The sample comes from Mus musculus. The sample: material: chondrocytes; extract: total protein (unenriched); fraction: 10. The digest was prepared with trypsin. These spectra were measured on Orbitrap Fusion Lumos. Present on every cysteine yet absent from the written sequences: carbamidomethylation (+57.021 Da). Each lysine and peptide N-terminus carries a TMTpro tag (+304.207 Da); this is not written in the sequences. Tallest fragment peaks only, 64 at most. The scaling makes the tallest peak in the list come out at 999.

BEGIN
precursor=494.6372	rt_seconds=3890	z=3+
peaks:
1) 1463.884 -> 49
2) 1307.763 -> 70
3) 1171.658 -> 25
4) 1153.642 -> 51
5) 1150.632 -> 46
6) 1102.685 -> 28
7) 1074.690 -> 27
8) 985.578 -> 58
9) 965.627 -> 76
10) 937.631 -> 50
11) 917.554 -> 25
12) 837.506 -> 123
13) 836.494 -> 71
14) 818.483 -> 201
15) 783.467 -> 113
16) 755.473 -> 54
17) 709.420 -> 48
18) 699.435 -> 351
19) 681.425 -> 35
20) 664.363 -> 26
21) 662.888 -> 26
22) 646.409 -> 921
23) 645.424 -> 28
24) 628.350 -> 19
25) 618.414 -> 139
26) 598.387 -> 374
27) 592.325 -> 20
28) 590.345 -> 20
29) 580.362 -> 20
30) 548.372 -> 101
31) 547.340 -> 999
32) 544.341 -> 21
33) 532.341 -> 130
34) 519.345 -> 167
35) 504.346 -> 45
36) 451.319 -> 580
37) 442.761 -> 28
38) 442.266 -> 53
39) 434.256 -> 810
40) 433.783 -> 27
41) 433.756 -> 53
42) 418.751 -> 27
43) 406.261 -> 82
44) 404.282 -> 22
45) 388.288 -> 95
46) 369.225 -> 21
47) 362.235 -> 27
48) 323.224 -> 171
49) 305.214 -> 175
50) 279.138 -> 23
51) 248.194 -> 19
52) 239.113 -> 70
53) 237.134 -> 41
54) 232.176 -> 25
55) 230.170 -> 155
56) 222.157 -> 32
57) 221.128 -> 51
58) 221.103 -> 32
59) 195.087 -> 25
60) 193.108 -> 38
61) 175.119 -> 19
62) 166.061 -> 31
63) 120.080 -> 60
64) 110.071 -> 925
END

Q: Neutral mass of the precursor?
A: Applying (m/z − 1.00728) × 3 yields 1480.890 Da.

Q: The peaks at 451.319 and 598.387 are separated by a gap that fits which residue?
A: gap=147.068; residue=phenylalanine (F); residue mass=147.068

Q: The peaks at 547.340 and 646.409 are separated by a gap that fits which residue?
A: A residue mass of 99.068, that of valine (V), matches the observed gap of 99.069.

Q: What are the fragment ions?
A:
| m/z | ion |
|---|---|
| 451.319 | y_1 +K |
| 598.387 | y_2 +F |
| 699.435 | y_3 +T |
| 836.494 | y_4 +H |
| 418.751 | y_4++ |
| 434.256 | b_1 +E |
| 547.340 | b_2 +I |
| 646.409 | b_3 +V |
| 783.467 | b_4 +H |
| 442.761 | b_5++ +T |
| 681.425 | y_3-H2O |
| 818.483 | y_4-H2O |
| 917.554 | y_5-H2O |
| 433.756 | b_5-H2O++ |
| 406.261 | a_1 |
| 519.345 | a_2 |
| 618.414 | a_3 |
| 755.473 | a_4 |
| 221.103 | int HT-H2O |
| 237.134 | int VH |
| 239.113 | int HT |
| 110.071 | imm. H |
| 120.080 | imm. F |
| 305.214 | tag ion |

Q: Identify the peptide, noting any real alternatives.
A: EIVHTFK, probability 99%

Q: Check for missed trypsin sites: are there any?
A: No.

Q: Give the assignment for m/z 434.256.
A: m/z 434.256 is labelled b_1, which refers to the first residue (E), charge 1+.